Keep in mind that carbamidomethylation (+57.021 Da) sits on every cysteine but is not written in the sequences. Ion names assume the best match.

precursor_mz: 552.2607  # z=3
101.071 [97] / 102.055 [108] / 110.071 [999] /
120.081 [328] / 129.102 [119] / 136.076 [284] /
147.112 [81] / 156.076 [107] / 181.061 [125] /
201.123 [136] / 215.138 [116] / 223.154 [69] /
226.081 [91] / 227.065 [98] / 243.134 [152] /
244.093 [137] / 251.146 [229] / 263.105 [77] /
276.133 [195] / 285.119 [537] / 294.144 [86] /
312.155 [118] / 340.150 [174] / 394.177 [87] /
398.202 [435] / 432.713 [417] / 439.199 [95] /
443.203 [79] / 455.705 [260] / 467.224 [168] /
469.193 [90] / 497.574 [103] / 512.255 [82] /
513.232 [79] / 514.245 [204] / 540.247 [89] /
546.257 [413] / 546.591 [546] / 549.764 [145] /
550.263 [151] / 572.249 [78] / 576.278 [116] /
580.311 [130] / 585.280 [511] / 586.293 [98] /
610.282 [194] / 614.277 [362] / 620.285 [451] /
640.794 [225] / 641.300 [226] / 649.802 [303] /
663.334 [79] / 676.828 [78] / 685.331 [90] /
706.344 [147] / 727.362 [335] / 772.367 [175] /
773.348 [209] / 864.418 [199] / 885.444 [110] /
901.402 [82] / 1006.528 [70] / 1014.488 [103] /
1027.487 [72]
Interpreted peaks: 285.119 y2 +HE; 398.202 y3 +I; 513.232 y4 +D; 614.277 y5 +T; 727.362 y6 +I; 864.418 y7 +H; 432.713 y7²⁺; 1027.487 y8 +Y; 514.245 y8²⁺; 549.764 y9²⁺ +A; 585.280 y10²⁺ +A; 649.802 y11²⁺ +E; 706.344 y12²⁺ +L; 244.093 b2 +QD; 576.278 y10-H2O²⁺; 640.794 y11-H2O²⁺; 226.081 b2-H2O; 227.065 b2-NH3; 340.150 b3-NH3; 469.193 b4-NH3; 610.282 b6-H2O; 773.348 b7-H2O; 455.705 b8-H2O²⁺; 620.285 b11-H2O²⁺; 676.828 b12-H2O²⁺; 101.071 a1; 546.257 p-H2O³⁺; 546.591 p-NH3³⁺; 215.138 int(IT); 223.154 int(HI-CO); 243.134 int(LE); 251.146 int(HI); 443.203 int(AAYH); 467.224 int(HITD); 102.055 imm. E; 110.071 imm. H; 136.076 imm. Y; 550.263 y9²⁺ M+1; 641.300 y11-H2O²⁺ M+1
Best match: QDLEAAYHITDIHE
Confidence: very strong, 99%
Modified residues: none
Chemical formula: C72H107N19O26
Error: -1.9 ppm
Matched intensity: 77%
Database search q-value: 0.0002
Neutral mass: 1653.760 Da
Stretches of unproven order: Q1-D2, H13-E14

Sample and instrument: Recorded for this sample: run type: standard; material: synthetic tryptic peptide pool. Spectra were acquired by HCD fragmentation; the instrument was Orbitrap Fusion ETD. The sample consists of synthetic peptides.